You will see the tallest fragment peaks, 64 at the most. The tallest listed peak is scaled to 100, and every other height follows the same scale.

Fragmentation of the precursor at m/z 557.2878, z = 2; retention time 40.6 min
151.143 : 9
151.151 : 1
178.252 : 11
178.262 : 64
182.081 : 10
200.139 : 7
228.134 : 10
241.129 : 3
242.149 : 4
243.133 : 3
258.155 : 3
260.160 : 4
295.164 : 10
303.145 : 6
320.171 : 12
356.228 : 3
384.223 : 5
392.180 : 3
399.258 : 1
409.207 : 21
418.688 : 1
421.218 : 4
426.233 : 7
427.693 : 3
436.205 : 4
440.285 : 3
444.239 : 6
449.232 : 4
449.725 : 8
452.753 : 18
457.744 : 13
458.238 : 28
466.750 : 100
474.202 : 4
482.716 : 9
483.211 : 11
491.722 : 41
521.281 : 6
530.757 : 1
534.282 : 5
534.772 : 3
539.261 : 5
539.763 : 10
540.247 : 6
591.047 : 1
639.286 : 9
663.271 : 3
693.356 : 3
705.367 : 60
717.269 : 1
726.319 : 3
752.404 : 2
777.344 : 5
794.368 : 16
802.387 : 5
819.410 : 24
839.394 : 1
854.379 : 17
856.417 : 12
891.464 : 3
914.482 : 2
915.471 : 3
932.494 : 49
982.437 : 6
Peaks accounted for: 182.081 = y1, 200.139 = int NL-CO, 228.134 = int NL, 241.129 = b2-NH3, 258.155 = b2, 295.164 = y2, 384.223 = int GVNL, 392.180 = y3-NH3, 409.207 = y3, 421.218 = b3, 457.744 = b8-H2O^2, 458.238 = b8-NH3^2, 466.750 = b8^2, 693.356 = y6, 705.367 = b6, 802.387 = b7-NH3, 819.410 = b7, 839.394 = y7-NH3, 856.417 = y7, 914.482 = b8-H2O, 915.471 = b8-NH3, 932.494 = b8
Candidate peptides: {"TRYQGVNLY": 0.99}
Theoretical neutral mass: 1112.5615 Da; Mass error: -0.4 ppm; Backbone bonds with an ion: 5 of 8; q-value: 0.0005; Source protein: Polyadenylate-binding protein 1 (PABPC1, P11940); Observed mass: 1112.561 Da; Order not fixed by the main ion series: T1-R2, Q4-V6
Apparently also in the isolation window: YRFGDSQQL, charge 2, m/z 557.27; its peaks: 260.160 = y2, 320.171 = b2, 639.286 = b5, 726.319 = b6, 794.368 = y7, 854.379 = b7, 982.437 = b8

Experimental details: Sample source (organism): Homo sapiens. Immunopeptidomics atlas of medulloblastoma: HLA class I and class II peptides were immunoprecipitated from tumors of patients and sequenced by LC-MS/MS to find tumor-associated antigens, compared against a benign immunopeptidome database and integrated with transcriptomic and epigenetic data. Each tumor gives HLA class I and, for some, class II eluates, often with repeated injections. Experimental condition: material: brain tumor tissue; clinical group: medulloblastoma; extract: HLA class I immunoprecipitation (W6/32). The peptides under study were measured in the absence of a protease digestion step. MS2 spectra: CID, acquired on Orbitrap Fusion Lumos.